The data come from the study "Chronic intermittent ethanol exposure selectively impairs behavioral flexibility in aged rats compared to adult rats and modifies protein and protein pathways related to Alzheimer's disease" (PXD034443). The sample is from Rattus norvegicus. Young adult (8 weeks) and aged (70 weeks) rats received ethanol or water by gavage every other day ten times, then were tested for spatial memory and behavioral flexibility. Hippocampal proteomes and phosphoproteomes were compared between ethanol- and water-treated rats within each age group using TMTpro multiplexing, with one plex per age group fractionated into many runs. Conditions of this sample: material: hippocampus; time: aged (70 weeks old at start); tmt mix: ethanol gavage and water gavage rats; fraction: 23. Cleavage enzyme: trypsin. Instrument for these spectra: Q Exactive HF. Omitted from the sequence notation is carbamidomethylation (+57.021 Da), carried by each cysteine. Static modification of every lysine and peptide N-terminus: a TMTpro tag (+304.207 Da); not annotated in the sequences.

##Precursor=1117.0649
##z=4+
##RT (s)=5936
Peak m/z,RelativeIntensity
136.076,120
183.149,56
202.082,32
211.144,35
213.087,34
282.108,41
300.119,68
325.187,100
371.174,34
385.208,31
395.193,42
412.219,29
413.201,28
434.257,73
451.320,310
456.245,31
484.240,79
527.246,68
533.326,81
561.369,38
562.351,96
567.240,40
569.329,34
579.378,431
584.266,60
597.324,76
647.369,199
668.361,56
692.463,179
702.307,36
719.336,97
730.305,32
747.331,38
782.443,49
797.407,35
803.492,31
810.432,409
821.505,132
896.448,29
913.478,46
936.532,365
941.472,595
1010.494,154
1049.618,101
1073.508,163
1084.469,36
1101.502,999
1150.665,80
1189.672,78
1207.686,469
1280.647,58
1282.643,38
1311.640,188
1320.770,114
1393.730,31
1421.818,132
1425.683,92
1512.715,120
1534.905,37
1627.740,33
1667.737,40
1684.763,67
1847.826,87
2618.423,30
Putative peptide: EVNYMCPLNSDGYPDSLALANNSTLTIGTIDEIQK
Assignment confidence: confident, 99%
Elemental formula: C181[13C]14H312N44[15N]4O66S2
Theoretical neutral mass: 4464.2326 Da
Intensity explained: 90%
Bond coverage: 23 of 34
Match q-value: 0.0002
Protein match: Damage-specific DNA binding protein 1 (Ddb1, A0ABK0LHY0)
Species: Rattus norvegicus
Observed mass: 4464.230 Da
Identified fragments: 136.076 [Y immonium], 183.149 [internal PL-28], 202.082 [internal NS], 211.144 [internal PL], 213.087 [internal PD], 282.108 [internal PDS-18], 300.119 [internal PDS], 325.187 [internal PLN], 371.174 [internal CPL], 412.219 [internal PLNS], 413.201 [internal PDSL], 434.257 [b1], 451.320 [y1], 484.240 [internal PDSLA], 527.246 [internal PLNSD], 533.326 [b2], 561.369 [y2-18], 562.351 [y2-17], 579.378 [y2], 584.266 [internal PLNSDG], 597.324 [internal PDSLAL], 647.369 [b3], 692.463 [y3], 782.443 [a4], 803.492 [y4-18], 810.432 [b4], 821.505 [y4], 913.478 [a5], 936.532 [y5], 941.472 [b5], 1049.618 [y6], 1073.508 [a6], 1084.469 [b6-17], 1101.502 [b6], 1150.665 [y7], 1189.672 [y8-18], 1207.686 [y8], 1311.640 [b8], 1320.770 [y9], 1421.818 [y10], 1425.683 [b9], 1512.715 [b10], 1534.905 [y11], 1627.740 [b11], 1667.737 [b12-17], 1684.763 [b12], 1847.826 [b13], 2618.423 [y22]